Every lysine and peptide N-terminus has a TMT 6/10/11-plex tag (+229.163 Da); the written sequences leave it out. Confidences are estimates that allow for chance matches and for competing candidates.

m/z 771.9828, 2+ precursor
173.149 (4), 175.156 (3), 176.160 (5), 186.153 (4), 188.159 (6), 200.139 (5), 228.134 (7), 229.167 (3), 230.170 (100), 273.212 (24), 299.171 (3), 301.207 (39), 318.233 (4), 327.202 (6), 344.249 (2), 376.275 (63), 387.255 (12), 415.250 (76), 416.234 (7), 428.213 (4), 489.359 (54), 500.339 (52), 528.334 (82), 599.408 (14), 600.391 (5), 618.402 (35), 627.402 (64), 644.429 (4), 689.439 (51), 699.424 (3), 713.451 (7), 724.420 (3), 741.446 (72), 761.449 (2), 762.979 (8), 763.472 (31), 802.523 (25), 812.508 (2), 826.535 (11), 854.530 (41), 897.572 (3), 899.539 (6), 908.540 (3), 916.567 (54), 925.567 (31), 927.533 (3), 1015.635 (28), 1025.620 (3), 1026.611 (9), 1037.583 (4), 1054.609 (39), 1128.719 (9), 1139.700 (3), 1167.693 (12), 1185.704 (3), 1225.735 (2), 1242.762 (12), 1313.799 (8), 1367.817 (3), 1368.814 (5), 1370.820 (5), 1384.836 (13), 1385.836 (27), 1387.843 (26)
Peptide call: ANLVNLAELK
Reliability: 0.99
Also possible: none
PTMs: only the fixed ones
Molecular formula: C64[13C]8H125N15[15N]2O19
Precursor error: -2.3 ppm
Matched intensity: 88%
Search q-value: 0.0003
Protein's organism: Drosophila melanogaster
Observed mass: 1541.951 Da
Peak assignments: 376.28 (y1); 489.36 (y2); 618.40 (y3); 689.44 (y4); 802.52 (y5); 916.57 (y6); 1015.64 (y7); 1128.72 (y8); 1242.76 (y9); 301.21 (b1); 415.25 (b2); 528.33 (b3); 627.40 (b4); 741.45 (b5); 854.53 (b6); 925.57 (b7); 1054.61 (b8); 1167.69 (b9); 600.39 (y3-H2O); 899.54 (y6-NH3); 1225.74 (y9-NH3); 724.42 (b5-NH3); 908.54 (b7-NH3); 1037.58 (b8-NH3); 273.21 (a1); 387.26 (a2); 500.34 (a3); 599.41 (a4); 713.45 (a5); 826.54 (a6); 897.57 (a7); 1026.61 (a8); 1139.70 (a9); 762.98 (p-H2O++); 763.47 (p-NH3++); 200.14 (int. NL-CO); 228.13 (int. NL); 299.17 (int. NLA); 327.20 (int. NLV); 428.21 (int. NLAE); 230.17 (cleaved tag)

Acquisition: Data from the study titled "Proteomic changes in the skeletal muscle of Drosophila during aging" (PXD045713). The sample derives from Drosophila melanogaster. Sample details: run type: fraction series; strain: w1118; material: thorax (skeletal muscle), male; mixed conditions: age 1 week and 8 weeks; fraction: 4. Proteins were cut into peptides with trypsin. Instrument = Orbitrap Fusion; fragmentation = HCD.